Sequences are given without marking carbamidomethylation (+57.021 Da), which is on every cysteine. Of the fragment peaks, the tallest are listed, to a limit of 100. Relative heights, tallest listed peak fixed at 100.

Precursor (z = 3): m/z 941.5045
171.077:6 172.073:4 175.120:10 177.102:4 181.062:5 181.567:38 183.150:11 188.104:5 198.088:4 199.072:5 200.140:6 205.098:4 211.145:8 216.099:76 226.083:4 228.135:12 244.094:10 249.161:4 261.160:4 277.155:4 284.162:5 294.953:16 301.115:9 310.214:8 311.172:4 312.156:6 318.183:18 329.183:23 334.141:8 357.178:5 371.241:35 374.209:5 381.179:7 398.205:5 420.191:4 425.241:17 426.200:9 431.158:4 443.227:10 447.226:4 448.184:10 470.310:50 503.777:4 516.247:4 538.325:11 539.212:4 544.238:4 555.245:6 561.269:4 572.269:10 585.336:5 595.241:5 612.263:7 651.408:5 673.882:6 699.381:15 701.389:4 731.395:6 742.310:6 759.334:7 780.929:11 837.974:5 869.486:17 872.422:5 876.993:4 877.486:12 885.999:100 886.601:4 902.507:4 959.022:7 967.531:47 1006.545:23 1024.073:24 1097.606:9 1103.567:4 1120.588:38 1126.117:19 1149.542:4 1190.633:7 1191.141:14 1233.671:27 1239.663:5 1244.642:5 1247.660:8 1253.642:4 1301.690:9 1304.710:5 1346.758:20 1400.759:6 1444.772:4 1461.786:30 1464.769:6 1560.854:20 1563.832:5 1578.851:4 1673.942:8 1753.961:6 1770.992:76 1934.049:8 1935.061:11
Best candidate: TNLNEGFLYPIVDLLNHK[+42.0106]NDVPVR, secure
Mods: acetylation on K18 | Calculated mass: 2821.4763 Da | Precursor error: +5.4 ppm | Matched intensity: 84% | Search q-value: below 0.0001 | From protein: Protein-lysine N-methyltransferase EFM1 (EFM1, P38732) | Taxon: Saccharomyces cerevisiae | Neutral mass: 2821.492 Da
Peak labels: y15^2+ = 885.999; b2 = 216.099; y15 = 1770.992; y4 = 470.310; y16^2+ = 967.531; y9 = 1120.588; y3 = 371.241; y12 = 1461.786; y10 = 1233.671; y17^2+ = 1024.073; b3 = 329.183; y8 = 1006.545; y13 = 1560.854; y11 = 1346.758; y19^2+ = 1126.117; internal GFL = 318.183; internal PIVD = 425.241; y7 = 869.486; y6 = 699.381; y20^2+ 13C = 1191.141; internal NL = 228.135; y15-NH3^2+ = 877.486; y13^2+ = 780.929; internal PIVDL = 538.325; y16 13C = 1935.061; internal PI-CO = 183.150; b4 = 443.227; internal NEGF = 448.184; y1 = 175.120; internal NE = 244.094; b5 = 572.269; internal NEG = 301.115; y18^2+ = 1097.606; b4-NH3 = 426.200; y21^2+ = 1247.660; y16 = 1934.049; internal EGF = 334.141; internal PIV = 310.214; internal PI = 211.145; y14 = 1673.942; y20^2+ = 1190.633; b6-NH3 = 612.263; y16-NH3^2+ = 959.022; b7-NH3 = 759.334; internal NL-CO = 200.140; y11^2+ = 673.882; b5-NH3 = 555.245; y12^2+ = 731.395; b3-NH3 = 312.156; y15-NH3 = 1753.961; internal LYP = 374.209; b8-NH3 = 872.422; b2-NH3 = 199.072; b11-H2O = 1244.642; y5 = 585.336; a2 = 188.104; internal PIVDLL = 651.408; internal LNE = 357.178; b3-H2O = 311.172; y9-NH3 = 1103.567; internal LY = 277.155; y15-H2O^2+ = 876.993; internal GF = 205.098; b2-H2O = 198.088; internal LY-CO = 249.161; internal EGFL = 447.226; y8^2+ = 503.777; internal GF-CO = 177.102; internal FL = 261.160; internal NE-H2O = 226.083

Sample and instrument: This one is from Saccharomyces cerevisiae. Recorded for this sample: material: cells; medium: medium lacking leucine and uracil. Protein digestion was performed with trypsin. MS instrument: Orbitrap Eclipse | fragmentation: HCD.